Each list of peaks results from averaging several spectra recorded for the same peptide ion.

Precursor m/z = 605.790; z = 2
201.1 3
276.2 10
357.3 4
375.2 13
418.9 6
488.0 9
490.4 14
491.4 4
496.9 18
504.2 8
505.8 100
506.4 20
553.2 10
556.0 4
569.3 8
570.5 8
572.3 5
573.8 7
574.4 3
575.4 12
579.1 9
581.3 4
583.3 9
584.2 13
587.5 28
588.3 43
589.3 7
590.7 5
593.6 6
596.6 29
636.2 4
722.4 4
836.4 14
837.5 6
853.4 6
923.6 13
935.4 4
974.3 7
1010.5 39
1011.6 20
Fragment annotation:
m/z 505.8: y9^2+
m/z 1010.5: y9
m/z 596.6: parent-H2O^2+
m/z 1011.6: y9 isotope
m/z 496.9: y9-H2O^2+
m/z 836.4: y7 or b8
m/z 375.2: b4 or y3
m/z 923.6: y8
m/z 575.4: y5
m/z 276.2: y2
m/z 504.2: y4
m/z 418.9: y7^2+
m/z 935.4: b9
m/z 636.2: b6
m/z 722.4: y6
m/z 201.1: b2
Shortlist:
1) SISSNM(+15.99)AEVTR, probability 99%
Modifications: oxidation on M6 | Theoretical neutral mass: 1209.5660 Da | Explained intensity: 56% | Protein match: Structural maintenance of chromosomes protein 1 (psm1, O94383) | Protein's organism: Schizosaccharomyces pombe | Order not fixed by the main ion series: S1-I2, E8-V9, T10-R11

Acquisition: Taxon: Schizosaccharomyces pombe. The fragmentation method was CID. MS2 resolution: low (0.5 m/z tolerance).